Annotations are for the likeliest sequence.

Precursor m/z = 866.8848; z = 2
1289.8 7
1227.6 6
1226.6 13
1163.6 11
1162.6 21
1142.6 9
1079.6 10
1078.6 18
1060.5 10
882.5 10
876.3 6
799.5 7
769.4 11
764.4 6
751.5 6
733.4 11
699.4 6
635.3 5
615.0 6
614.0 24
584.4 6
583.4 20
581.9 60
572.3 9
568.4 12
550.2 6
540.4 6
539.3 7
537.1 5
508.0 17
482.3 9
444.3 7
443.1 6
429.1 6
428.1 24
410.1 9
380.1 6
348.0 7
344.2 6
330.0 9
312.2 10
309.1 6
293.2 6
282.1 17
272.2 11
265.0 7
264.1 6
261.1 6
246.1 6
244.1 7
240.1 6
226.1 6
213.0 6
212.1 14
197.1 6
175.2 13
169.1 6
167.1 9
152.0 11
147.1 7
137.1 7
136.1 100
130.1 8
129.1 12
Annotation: nothing assigned
Proposed peptides: no peptide assigned
Measured neutral mass: 1731.755 Da

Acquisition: Organism(s): Mus musculus. Instrument of acquisition: Orbitrap Fusion Lumos. Low-resolution MS/MS; allow 0.5 m/z on fragment masses.